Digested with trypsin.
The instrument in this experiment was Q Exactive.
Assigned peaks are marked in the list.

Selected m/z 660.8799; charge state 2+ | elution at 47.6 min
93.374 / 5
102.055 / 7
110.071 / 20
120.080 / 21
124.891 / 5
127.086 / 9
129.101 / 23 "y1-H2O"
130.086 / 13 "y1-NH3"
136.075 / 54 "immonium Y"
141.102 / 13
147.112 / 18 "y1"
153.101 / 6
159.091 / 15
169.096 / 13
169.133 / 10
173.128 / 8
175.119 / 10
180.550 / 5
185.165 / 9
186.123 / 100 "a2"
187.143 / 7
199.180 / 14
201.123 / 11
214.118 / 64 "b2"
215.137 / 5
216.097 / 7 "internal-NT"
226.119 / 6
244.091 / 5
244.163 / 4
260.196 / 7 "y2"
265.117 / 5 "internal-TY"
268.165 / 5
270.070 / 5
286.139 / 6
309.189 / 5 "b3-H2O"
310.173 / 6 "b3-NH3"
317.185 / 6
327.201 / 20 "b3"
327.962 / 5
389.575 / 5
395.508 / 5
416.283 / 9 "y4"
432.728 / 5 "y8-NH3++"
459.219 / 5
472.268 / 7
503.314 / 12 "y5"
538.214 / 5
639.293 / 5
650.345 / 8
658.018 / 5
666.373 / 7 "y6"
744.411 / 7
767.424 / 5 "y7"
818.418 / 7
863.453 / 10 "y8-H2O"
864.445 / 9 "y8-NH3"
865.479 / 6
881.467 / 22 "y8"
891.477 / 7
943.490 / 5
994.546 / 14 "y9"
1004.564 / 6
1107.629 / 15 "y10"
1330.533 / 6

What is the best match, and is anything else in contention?
NVLINTYSGVLK, confident

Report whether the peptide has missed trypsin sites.
No missed sites.

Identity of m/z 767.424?
The peak at m/z 767.424 belongs to y7, i.e. the last 7 residues (TYSGVLK), charge 1+.